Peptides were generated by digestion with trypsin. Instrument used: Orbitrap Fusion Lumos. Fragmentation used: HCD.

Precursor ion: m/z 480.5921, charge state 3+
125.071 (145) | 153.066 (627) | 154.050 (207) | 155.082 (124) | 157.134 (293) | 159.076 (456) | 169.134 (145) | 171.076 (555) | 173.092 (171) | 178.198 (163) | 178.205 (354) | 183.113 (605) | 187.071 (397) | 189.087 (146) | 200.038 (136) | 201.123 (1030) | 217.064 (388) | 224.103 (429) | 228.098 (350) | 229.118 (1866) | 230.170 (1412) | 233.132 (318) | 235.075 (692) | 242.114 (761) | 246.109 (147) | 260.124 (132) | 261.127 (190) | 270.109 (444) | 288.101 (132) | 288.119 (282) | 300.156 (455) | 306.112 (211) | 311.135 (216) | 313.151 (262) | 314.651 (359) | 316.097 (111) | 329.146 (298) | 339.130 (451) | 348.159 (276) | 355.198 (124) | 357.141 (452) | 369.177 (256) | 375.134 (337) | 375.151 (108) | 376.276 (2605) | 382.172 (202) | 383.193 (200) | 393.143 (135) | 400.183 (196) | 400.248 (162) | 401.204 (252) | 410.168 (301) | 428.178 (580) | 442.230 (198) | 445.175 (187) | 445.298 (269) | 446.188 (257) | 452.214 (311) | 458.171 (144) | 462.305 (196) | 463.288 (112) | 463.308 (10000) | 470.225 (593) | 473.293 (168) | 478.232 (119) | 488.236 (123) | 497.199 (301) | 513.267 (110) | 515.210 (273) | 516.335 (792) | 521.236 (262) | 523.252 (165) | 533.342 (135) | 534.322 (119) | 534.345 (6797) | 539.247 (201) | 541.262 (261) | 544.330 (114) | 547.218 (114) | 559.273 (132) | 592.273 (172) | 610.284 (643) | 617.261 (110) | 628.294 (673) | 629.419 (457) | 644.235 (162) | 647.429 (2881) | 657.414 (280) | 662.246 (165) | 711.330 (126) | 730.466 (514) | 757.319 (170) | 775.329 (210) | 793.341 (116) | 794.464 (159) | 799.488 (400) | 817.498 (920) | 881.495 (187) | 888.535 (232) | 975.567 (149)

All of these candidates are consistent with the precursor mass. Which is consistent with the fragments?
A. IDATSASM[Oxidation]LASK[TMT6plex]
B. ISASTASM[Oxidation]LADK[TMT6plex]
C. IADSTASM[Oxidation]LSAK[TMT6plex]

Choice A, IDATSASM[Oxidation]LASK[TMT6plex].

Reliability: 0.99
Annotated peaks: 155.082 = int. AT-H2O | 159.076 = int. SA | 171.076 = int. TS-H2O | 173.092 = int. AT | 187.071 = int. DA | 189.087 = int. TS | 201.123 = a2 | 217.064 = int. SM[Oxidation]-H2O | 228.098 = int. SAS-H2O | 229.118 = b2 | 230.170 = tag ion | 233.132 = int. M[Oxidation]L-CO | 235.075 = int. SM[Oxidation] | 242.114 = int. ATS-H2O | 246.109 = int. SAS | 260.124 = int. ATS | 261.127 = int. M[Oxidation]L | 270.109 = int. DAT-H2O | 288.101 = int. ASM[Oxidation]-H2O | 288.119 = int. DAT | 300.156 = b3 | 306.112 = int. ASM[Oxidation] | 348.159 = int. SM[Oxidation]L | 375.151 = int. DATS | 376.276 = y1 | 383.193 = b4-H2O | 393.143 = int. SASM[Oxidation] | 401.204 = b4 | 445.298 = y2-H2O | 463.308 = y2 | 470.225 = b5-H2O | 488.236 = b5 | 516.335 = y3-H2O | 534.345 = y3 | 541.262 = b6-H2O | 559.273 = b6 | 628.294 = b7-H2O | 629.419 = y4-H2O | 647.429 = y4 | 730.466 = y5-CH4SO | 775.329 = b8-H2O | 793.341 = b8 | 794.464 = y5 | 817.498 = y6-CH4SO | 881.495 = y6 | 888.535 = y7-CH4SO | 975.567 = y8-CH4SO